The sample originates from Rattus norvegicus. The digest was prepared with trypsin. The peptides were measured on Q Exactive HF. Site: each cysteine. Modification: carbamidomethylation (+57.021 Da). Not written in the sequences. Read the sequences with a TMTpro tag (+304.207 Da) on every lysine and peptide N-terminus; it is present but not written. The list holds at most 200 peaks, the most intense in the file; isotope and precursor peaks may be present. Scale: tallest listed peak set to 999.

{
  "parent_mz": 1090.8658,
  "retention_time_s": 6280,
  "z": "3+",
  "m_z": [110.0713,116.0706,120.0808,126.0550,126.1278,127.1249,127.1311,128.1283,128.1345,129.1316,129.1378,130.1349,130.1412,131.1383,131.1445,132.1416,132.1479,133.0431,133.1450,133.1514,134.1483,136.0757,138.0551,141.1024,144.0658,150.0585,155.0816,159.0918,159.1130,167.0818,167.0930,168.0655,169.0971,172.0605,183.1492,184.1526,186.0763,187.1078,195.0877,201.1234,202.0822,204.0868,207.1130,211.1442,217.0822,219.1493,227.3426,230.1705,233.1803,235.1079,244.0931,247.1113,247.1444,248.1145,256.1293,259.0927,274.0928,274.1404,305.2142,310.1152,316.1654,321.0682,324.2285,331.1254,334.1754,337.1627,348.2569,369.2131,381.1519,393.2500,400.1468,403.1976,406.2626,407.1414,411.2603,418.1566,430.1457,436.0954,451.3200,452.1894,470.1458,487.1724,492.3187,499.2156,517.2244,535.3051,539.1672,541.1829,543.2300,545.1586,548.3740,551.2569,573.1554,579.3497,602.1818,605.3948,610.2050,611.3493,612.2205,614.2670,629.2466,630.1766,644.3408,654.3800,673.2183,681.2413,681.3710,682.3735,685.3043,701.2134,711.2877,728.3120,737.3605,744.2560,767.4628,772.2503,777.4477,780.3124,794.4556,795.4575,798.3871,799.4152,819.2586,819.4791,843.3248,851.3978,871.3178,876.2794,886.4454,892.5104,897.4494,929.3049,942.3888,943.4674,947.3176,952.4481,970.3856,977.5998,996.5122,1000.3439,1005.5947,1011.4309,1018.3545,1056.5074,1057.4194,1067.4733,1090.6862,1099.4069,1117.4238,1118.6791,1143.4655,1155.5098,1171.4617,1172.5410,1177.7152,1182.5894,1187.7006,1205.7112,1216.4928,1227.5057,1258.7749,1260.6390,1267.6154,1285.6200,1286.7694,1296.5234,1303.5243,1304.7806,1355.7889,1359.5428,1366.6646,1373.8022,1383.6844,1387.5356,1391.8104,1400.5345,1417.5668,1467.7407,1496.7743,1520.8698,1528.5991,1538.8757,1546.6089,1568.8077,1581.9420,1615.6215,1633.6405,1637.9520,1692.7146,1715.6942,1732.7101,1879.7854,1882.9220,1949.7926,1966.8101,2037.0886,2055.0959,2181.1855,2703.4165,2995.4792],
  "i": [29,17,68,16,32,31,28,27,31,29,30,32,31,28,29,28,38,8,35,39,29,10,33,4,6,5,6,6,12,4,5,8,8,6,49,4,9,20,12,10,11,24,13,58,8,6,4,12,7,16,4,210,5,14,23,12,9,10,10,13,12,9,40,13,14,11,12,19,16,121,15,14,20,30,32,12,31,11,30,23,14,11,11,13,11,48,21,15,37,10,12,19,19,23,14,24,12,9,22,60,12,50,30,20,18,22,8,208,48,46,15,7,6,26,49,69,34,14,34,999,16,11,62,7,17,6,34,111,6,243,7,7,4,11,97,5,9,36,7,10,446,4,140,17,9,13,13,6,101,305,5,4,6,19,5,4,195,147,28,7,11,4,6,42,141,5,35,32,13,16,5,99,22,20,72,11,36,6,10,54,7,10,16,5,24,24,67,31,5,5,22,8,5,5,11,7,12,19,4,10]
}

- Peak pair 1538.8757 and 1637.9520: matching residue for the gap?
  The two peaks differ by 99.0763; this matches valine (V), residue mass 99.0684.

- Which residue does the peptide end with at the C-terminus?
  Methionine, written M.

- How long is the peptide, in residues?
  A total of 27 residues.

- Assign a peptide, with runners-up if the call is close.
  TEFLPLLSVSFVSENSVVAAGHDCCPM [99%]

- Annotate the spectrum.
  110.0713,imm H
120.0808,imm F
126.1278,reporter ion
127.1249,reporter ion
127.1311,reporter ion
128.1283,reporter ion
128.1345,reporter ion
129.1316,reporter ion
129.1378,reporter ion
130.1349,reporter ion
130.1412,reporter ion
131.1383,reporter ion
131.1445,reporter ion
132.1416,reporter ion
132.1479,reporter ion
133.0431,imm C(cam)
133.1450,reporter ion
133.1514,reporter ion
134.1483,reporter ion
150.0585,y1
159.1130,int. SV-CO
167.0930,int. GH-CO
169.0971,int. SV-H2O
183.1492,int. LP-CO
184.1526,int. LP-CO M+1
187.1078,int. SV
195.0877,int. GH
201.1234,int. LS
202.0822,int. NS
207.1130,int. SF-CO
211.1442,int. LP
217.0822,int. SE
219.1493,int. FV-CO
235.1079,int. SF
244.0931,int. EN
247.1113,y2
247.1444,int. FV
248.1145,y2 M+1
256.1293,int. SVS-H2O
274.1404,int. SVS
305.2142,whole tag
310.1152,int. GHD
316.1654,int. VSF-H2O
321.0682,int. CC
324.2285,int. LPL
331.1254,int. SEN
334.1754,int. VSF
337.1627,int. AAGH
381.1519,int. AGHD
406.2626,b1
407.1414,y3
411.2603,int. PLLS
418.1566,int. SENS
436.0954,int. DCC
470.1458,int. GHDC
535.3051,b2
573.1554,int. HDCC
654.3800,a3
682.3735,b3
767.4628,a4
777.4477,b4-H2O
795.4575,b4
819.2586,y6
876.2794,y7
892.5104,b5
929.3049,y8-H2O
947.3176,y8
977.5998,a6
1000.3439,y9-H2O
1005.5947,b6
1018.3545,y9
1090.6862,a7
1099.4069,y10-H2O
1117.4238,y10
1118.6791,b7
1177.7152,a8
1187.7006,b8-H2O
1205.7112,b8
1216.4928,y11
1286.7694,b9-H2O
1303.5243,y12
1304.7806,b9
1373.8022,b10-H2O
1391.8104,b10
1400.5345,y13-NH3
1417.5668,y13
1520.8698,b11-H2O
1528.5991,y14-H2O
1538.8757,b11
1546.6089,y14
1615.6215,y15-H2O
1633.6405,y15
1637.9520,b12
1715.6942,y16-NH3
1732.7101,y16
1879.7854,y17
1949.7926,y18-NH3
1966.8101,y18
2037.0886,b16-H2O
2055.0959,b16

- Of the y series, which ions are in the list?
  y1, y2, y3, y6, y7, y8, y9, y10, y11, y12, y13, y14, y15, y16, y17 and y18.